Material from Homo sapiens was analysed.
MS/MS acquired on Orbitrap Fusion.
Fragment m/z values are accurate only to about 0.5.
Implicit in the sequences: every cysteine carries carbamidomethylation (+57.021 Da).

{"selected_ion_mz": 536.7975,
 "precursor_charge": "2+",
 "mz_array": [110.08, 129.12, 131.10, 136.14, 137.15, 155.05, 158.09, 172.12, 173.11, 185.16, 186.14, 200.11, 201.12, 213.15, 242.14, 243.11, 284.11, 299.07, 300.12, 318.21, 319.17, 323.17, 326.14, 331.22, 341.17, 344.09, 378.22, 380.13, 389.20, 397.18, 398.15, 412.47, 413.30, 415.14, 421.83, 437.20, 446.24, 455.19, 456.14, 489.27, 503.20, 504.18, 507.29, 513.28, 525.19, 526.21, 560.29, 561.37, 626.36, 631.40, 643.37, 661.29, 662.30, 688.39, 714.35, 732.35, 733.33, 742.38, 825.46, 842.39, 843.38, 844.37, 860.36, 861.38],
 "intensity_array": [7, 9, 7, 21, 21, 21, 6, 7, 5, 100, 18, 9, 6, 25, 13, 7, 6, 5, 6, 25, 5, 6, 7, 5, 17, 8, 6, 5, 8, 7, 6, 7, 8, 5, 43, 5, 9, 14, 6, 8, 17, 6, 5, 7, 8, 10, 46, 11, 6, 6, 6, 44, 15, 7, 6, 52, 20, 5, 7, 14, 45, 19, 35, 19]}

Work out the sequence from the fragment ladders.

The neutral mass is 1071.580 Da for the 2+ precursor at m/z 536.7975.

The y-ion series, read from the C-terminus, with a start of 19.018 (water plus a proton):
y ion 155.05: +136.03 = residues not identified by this step
y ion 318.21: +163.16 = Y
y ion 389.20: +70.99 = A
y ion 446.24: +57.04 = G
y ion 503.20: +56.96 = G
y ion 560.29: +57.09 = G
y ion 661.29: +101.00 = T
y ion 732.35: +71.06 = A
y ion 860.36: +128.01 = K/Q
Last y ion to whole peptide (MH+): 212.23 = a gap (could be D + P, or L/I + V, in either order)

b series, read from the N-terminus, starting from a proton (1.007):
b2 213.15: +212.14 = a gap (could be D + P, or L/I + V, in either order)
b3 341.17: +128.02 = K/Q
b5 513.28: +172.11 = a gap (could be A + T, or D + G, in either order)

Putting the steps together: {212.14}(K/Q)ATGGGAY{136.03}. This is not a full sequence.

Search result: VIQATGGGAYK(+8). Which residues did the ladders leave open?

212.14 Da is VI, whose residues add up to 212.152.
136.03 Da is K(+8), whose residues add up to 136.109.
Calculated mass 1071.580 Da; observed 1071.580 Da.

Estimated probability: 0.99
Explained peaks: 185.16 is a(2)+, 732.35 is y(8)+, 560.29 is y(6)+, 843.38 is y(9)-NH3+, 661.29 is y(7)+, 421.83 is y(9)-H2O++, 860.36 is y(9)+, 213.15 is b(2)+, 318.21 is y(2)+, 155.05 is y(1)+, 136.14 is Y immonium, 733.33 is y(8)+ iso1, 844.37 is y(9)-NH3+ iso1, 861.38 is y(9)+ iso1, 503.20 is y(5)+, 341.17 is b(3)+, 662.30 is y(7)+ iso1, 842.39 is y(9)-H2O+, 561.37 is y(6)+ iso1, 446.24 is y(4)+, 389.20 is y(3)+, 513.28 is b(5)+, 300.12 is y(2)-H2O+, 323.17 is b(3)-H2O+, 504.18 is y(5)+ iso1, 643.37 is y(7)-H2O+, 714.35 is y(8)-H2O+, 331.22 is y(7)++